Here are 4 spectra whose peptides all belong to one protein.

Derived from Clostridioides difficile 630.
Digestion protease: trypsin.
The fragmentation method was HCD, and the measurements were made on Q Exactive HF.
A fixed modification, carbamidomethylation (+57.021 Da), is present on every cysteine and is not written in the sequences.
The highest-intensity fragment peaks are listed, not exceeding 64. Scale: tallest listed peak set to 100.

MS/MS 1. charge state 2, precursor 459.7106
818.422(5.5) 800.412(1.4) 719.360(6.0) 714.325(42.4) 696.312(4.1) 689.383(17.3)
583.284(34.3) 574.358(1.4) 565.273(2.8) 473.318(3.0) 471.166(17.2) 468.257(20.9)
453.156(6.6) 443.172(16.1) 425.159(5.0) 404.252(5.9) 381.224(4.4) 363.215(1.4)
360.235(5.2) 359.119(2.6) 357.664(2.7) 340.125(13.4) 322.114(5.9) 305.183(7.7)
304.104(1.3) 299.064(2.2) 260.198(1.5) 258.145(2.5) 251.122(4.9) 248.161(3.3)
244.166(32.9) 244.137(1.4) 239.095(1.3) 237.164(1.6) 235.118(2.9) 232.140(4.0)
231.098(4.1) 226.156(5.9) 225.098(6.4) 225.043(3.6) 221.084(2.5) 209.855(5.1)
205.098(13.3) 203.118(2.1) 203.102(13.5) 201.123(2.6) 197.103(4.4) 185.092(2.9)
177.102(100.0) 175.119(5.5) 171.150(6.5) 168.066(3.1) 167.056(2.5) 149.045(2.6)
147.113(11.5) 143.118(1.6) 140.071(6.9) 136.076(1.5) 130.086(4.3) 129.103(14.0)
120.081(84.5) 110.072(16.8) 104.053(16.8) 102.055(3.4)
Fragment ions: y1 = 147.113 | y2 = 244.166 | y3 = 381.224 | y4 = 468.257 | y5 = 583.284 | y6 = 714.325 | y6(2+) = 357.664 | b2 = 205.098 | y1-H2O = 129.103 | y1-NH3 = 130.086 | y2-H2O = 226.156 | y3-H2O = 363.215 | y5-H2O = 565.273 | y6-H2O = 696.312 | a2 = 177.102 | internal-SH-CO = 197.103 | internal-SH = 225.098 | internal-HP = 235.118 | internal-DSH-H2O = 322.114 | internal-DSH = 340.125 | internal-MDSH = 471.166 | imm(M) = 104.053 | imm(H) = 110.072 | imm(F) = 120.081
Best hit: GFMDSHPK (confidence 99%)

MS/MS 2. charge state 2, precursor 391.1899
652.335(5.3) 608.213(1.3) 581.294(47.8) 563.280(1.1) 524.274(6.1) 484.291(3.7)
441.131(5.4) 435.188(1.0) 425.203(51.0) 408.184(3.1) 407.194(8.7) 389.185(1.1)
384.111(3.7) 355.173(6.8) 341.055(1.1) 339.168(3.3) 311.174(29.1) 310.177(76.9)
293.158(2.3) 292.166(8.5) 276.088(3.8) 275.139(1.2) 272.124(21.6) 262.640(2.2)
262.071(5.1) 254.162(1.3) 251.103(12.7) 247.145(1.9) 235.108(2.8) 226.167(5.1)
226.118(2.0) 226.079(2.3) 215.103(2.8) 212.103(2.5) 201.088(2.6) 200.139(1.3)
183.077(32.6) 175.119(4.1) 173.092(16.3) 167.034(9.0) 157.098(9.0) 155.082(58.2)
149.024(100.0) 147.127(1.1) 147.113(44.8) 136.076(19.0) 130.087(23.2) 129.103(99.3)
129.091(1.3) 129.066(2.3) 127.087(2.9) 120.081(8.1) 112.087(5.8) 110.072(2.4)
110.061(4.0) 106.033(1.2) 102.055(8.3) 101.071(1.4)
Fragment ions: y1 = 147.113 | y2 = 310.177 | y3 = 425.203 | y4 = 524.274 | y4(2+) = 262.640 | y5 = 581.294 | y6 = 652.335 | b2 = 201.088 | y1-H2O = 129.103 | y1-NH3 = 130.087 | y2-H2O = 292.166 | y3-H2O = 407.194 | y5-H2O = 563.280 | b2-H2O = 183.077 | b4-H2O = 339.168 | a1 = 102.055 | a2 = 173.092 | internal-AG-CO = 101.071 | internal-AG = 129.066 | internal-GV = 157.098 | internal-VD = 215.103 | internal-GVD = 272.124 | internal-GVDY = 435.188 | imm(Y) = 136.076
Best hit: EAGVDYK (confidence 99%)

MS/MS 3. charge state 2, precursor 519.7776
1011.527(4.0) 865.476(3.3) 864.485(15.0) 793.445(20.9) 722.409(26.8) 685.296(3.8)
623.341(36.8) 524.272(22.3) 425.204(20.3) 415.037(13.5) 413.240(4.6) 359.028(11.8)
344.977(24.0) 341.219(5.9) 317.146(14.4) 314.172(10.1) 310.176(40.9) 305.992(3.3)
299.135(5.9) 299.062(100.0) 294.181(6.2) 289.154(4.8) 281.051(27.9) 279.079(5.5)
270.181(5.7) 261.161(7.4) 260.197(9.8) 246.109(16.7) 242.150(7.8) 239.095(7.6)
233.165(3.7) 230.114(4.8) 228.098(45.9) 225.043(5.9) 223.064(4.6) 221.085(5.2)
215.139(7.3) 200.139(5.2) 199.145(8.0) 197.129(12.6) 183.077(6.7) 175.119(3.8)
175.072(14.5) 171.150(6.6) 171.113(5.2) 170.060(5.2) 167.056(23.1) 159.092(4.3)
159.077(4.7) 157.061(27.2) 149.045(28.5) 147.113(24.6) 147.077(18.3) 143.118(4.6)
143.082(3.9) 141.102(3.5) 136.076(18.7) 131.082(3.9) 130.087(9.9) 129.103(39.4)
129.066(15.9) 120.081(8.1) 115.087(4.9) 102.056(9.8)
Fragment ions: y1 = 147.113 | y2 = 310.176 | y3 = 425.204 | y4 = 524.272 | y5 = 623.341 | y6 = 722.409 | y7 = 793.445 | y8 = 864.485 | b2 = 175.072 | b3 = 246.109 | b4 = 317.146 | y1-H2O = 129.103 | y1-NH3 = 130.087 | b2-H2O = 157.061 | b3-H2O = 228.098 | b4-H2O = 299.135 | a2 = 147.077 | internal-AA-CO = 115.087 | internal-SA-CO = 131.082 | internal-AA = 143.082 | internal-AV-CO = 143.118 | internal-SA = 159.077 | internal-AV = 171.113 | internal-VV-CO = 171.150 | internal-VV = 199.145 | internal-SAA = 230.114 | internal-AAV = 242.150 | internal-AVV = 270.181 | internal-VVD = 314.172 | internal-AAVV = 341.219 | internal-VVVD = 413.240 | imm(Y) = 136.076
Best hit: SSAAVVVDYK (confidence 99%)

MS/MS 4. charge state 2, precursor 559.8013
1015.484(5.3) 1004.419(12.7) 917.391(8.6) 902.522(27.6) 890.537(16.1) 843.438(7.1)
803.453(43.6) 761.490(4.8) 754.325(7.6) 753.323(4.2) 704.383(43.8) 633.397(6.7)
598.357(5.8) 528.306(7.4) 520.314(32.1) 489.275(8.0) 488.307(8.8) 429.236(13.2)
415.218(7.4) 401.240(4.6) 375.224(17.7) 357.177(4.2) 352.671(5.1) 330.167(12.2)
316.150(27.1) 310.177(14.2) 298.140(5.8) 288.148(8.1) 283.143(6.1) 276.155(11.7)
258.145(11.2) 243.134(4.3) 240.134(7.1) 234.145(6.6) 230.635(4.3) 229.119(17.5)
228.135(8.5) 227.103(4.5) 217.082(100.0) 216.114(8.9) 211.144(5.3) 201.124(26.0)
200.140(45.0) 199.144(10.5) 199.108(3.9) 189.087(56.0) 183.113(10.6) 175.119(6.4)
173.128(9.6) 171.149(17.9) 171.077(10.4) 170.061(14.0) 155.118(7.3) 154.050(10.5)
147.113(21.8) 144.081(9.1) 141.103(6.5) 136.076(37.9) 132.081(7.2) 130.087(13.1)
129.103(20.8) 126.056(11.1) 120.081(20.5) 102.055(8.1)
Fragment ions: y1 = 147.113 | y2 = 276.155 | y3 = 375.224 | y4 = 488.307 | y6 = 704.383 | y7 = 803.453 | y8 = 902.522 | b2 = 217.082 | b3 = 316.150 | b4 = 415.218 | b8 = 843.438 | y1-H2O = 129.103 | y1-NH3 = 130.087 | y2-H2O = 258.145 | b3-H2O = 298.140 | a2 = 189.087 | internal-VV-CO = 171.149 | internal-VV = 199.144 | internal-EV-CO = 201.124 | internal-EV = 229.119 | internal-EI = 243.134 | internal-SEI = 330.167 | internal-VSEI = 429.236 | imm(E) = 102.055
Best hit: SEVVSEIVEK (confidence 99%)

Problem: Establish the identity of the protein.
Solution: Large ribosomal subunit protein uL10 (rplJ, Q18CE8).

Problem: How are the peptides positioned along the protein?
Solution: SEVVSEIVEK (9-18), SSAAVVVDYK (22-31), EAGVDYK (47-53), GFMDSHPK (99-106).

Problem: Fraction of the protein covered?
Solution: The covered part amounts to 35 of 168 residues (21%).